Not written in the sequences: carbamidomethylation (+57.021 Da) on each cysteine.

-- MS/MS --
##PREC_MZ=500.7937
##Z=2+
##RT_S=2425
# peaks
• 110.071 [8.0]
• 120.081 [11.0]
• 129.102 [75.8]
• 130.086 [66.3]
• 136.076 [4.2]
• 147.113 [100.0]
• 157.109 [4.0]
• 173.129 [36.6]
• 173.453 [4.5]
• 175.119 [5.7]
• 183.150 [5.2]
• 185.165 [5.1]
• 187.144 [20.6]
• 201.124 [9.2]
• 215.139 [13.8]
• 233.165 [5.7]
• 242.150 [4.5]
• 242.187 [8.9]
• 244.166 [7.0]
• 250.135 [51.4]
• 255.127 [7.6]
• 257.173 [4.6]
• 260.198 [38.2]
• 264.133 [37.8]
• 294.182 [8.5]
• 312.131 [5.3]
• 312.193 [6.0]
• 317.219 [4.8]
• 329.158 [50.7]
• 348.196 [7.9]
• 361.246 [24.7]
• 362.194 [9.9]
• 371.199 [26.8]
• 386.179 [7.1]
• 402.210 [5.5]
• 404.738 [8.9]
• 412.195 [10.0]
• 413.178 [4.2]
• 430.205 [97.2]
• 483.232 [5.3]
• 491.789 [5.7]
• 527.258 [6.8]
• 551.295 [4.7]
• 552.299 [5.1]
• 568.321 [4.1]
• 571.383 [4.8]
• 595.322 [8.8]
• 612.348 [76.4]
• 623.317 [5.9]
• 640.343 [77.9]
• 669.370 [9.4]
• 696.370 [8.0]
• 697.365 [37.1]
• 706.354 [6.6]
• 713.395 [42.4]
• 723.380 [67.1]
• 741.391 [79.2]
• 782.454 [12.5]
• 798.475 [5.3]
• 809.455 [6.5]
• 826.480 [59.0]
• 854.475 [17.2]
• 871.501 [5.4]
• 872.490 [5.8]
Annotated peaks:
y1 147.113
y2 260.198
y3 361.246
y5 571.383
b3 329.158
b4 430.205
b5 527.258
b5++ 264.133
b6 640.343
b7 741.391
b7++ 371.199
b8 854.475
y1-H2O 129.102
y1-NH3 130.086
y2-H2O 242.187
b3-NH3 312.131
b4-H2O 412.195
b4-NH3 413.178
b5-H2O++ 255.127
b6-NH3 623.317
b7-H2O 723.380
b7-H2O++ 362.194
a4 402.210
a6 612.348
a7 713.395
a8 826.480
p-H2O++ 491.789
internal-IT-CO 187.144
internal-IT 215.139
internal-TPI-H2O 294.182
internal-TPI 312.193
Shortlist:
* RGDTPITLK - 0.99
Modifications: none
Monoisotopic mass: 999.5713 Da
Precursor error: +1.6 ppm
Intensity explained: 77%
Bond coverage: 6 of 8
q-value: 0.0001
From protein: ATP--cob(I)alamin adenosyltransferase (HMPREF0397_1337, D5RDQ2)
Taxon: Fusobacterium nucleatum
Order not shown by the fragments: R1-D3

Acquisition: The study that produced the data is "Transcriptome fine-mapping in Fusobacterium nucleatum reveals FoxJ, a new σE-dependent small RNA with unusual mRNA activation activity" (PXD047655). Source organism: Fusobacterium nucleatum subsp. nucleatum ATCC 23726. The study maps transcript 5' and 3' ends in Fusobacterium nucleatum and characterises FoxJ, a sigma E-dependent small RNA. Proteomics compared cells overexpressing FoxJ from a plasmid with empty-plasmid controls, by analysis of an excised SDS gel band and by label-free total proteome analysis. Sample details: strain: ATCC 23726; material: cells; genome: NZ_CP028109.1. The protease here was trypsin. The instrument was Orbitrap Fusion, and the fragmentation method was HCD.